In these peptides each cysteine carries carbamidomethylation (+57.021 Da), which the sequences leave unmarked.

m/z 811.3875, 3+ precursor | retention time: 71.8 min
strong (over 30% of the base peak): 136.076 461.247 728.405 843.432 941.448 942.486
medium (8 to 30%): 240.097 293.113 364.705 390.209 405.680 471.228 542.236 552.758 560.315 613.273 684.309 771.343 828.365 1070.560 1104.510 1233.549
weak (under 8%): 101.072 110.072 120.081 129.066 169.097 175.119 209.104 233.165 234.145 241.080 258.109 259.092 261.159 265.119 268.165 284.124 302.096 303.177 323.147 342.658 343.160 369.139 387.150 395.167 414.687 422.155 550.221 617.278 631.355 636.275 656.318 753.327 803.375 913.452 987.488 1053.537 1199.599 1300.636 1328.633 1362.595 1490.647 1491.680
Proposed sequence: HADAFAASGLYEEQVDPAVASQR
Assignment confidence: 99%
Formula: C105H158N30O37
Theoretical neutral mass: 2431.1404 Da
Precursor error: +0.1 ppm
Bonds covered: 20 of 22
Measured neutral mass: 2431.141 Da
Fragment ions: Q immonium at 101.072, H immonium at 110.072, F immonium at 120.081, Y immonium at 136.076, internal-PA at 169.097, y(1) at 175.119, b(2) at 209.104, internal-EQ-18 at 240.097, internal-EE-18 at 241.080, internal-EQ at 258.109, internal-EE at 259.092, internal-YE-28 at 265.119, internal-PAV at 268.165, internal-DPA at 284.124, internal-YE at 293.113, y(2) at 303.177, b(7)^2 at 342.658, internal-QVD at 343.160, y(7)^2 at 364.705, internal-EEQ-18 at 369.139, internal-EEQ at 387.150, y(3) at 390.209, b(4) at 395.167, b(9)-18^2 at 405.680, b(9)^2 at 414.687, internal-YEE at 422.155, y(4) at 461.247, b(10)^2 at 471.228, b(5) at 542.236, b(11)^2 at 552.758, y(5) at 560.315, b(6) at 613.273, b(12)^2 at 617.278, y(6) at 631.355, y(12)-17^2 at 656.318, b(7) at 684.309, y(7) at 728.405, b(8)-18 at 753.327, b(8) at 771.343, b(9) at 828.365, y(8) at 843.432, a(10) at 913.452, b(10) at 941.448, y(10)-17 at 1053.537, y(10) at 1070.560, b(11) at 1104.510, y(11) at 1199.599, b(12) at 1233.549, y(12) at 1328.633, b(13) at 1362.595, b(14) at 1490.647

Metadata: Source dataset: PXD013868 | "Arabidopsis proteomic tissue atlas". Material from Arabidopsis thaliana was analysed. Protease used: trypsin. Fragmentation was carried out by HCD, with Q Exactive HF as the instrument.